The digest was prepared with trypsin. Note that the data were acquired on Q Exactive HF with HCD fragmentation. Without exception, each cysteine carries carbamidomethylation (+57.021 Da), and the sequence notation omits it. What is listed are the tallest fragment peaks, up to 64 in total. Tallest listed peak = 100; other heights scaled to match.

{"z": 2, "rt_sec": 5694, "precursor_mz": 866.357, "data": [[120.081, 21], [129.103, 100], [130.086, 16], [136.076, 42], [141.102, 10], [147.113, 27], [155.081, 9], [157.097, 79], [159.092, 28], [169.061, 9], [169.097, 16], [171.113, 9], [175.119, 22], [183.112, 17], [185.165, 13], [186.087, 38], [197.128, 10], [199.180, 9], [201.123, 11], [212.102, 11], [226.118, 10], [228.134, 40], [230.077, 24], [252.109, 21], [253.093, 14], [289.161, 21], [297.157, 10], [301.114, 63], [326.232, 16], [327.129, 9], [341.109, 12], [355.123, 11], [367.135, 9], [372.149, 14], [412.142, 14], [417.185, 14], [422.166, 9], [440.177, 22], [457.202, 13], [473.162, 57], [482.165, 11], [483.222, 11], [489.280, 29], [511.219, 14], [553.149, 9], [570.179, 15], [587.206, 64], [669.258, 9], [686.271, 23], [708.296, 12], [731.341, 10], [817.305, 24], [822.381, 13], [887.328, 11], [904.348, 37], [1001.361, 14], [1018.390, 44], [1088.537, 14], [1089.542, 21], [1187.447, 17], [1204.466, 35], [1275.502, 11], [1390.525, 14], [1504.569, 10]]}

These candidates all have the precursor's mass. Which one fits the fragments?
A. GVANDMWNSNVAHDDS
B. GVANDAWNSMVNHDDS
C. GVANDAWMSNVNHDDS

B - GVANDAWNSMVNHDDS. A count of matched b and y ions gives 7 for A, 13 for B and 11 for C.

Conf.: 99%
Peak annotations:
  129.10 a2
  157.10 b2
  159.09 W immonium
  171.11 int. VA
  186.09 int. AN
  228.13 b3
  230.08 int. ND
  252.11 int. NH
  253.09 int. HD
  301.11 int. AND
  367.14 int. NHD
  372.15 int. ANDA
  440.18 b5-NH3
  457.20 b5
  473.16 y4
  482.17 int. NHDD
  511.22 b6-NH3
  570.18 y5-NH3
  587.21 y5
  686.27 y6
  817.31 y7
  887.33 y8-NH3
  904.35 y8
  1001.36 y9-NH3
  1018.39 y9
  1187.45 y10-NH3
  1204.47 y10
  1275.50 y11
  1390.53 y12
  1504.57 y13